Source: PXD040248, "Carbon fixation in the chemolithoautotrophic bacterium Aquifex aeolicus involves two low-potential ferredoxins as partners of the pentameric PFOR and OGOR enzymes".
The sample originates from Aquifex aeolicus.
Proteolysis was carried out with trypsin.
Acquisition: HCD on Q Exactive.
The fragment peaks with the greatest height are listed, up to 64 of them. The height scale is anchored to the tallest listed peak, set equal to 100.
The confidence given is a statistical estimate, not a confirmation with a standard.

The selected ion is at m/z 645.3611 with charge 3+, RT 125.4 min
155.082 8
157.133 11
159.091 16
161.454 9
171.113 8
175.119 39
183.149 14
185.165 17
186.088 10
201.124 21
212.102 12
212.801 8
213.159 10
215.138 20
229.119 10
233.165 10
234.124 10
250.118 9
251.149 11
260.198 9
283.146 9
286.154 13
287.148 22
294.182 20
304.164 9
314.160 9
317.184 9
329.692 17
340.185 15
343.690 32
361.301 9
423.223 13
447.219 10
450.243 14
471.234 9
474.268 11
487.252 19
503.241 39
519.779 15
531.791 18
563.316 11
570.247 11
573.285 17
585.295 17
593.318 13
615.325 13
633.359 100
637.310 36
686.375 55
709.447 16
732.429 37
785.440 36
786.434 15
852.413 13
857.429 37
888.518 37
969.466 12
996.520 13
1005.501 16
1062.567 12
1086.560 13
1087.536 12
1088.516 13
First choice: IHHANLVNFGVVPLEFK
Conf.: confident
Modified residues: none
Matched intensity: 40%
Order not fixed by the main ion series: I1-H2, H3-N5, G10-V11, P13-L14, F16-K17
What each peak is:
- 294.182: y2 +FK
- 423.223: y3 +E
- 633.359: y5 +PL
- 317.184: y5^2
- 732.429: y6 +V
- 888.518: y8 +GV
- 251.149: b2 +IH
- 573.285: b5 +HAN
- 287.148: b5^2
- 686.375: b6 +L
- 343.690: b6^2
- 785.440: b7 +V
- 450.243: b8^2 +N
- 304.164: int. FGV
- 340.185: int. PLE
- 474.268: int. LVNF
- 487.252: int. PLEF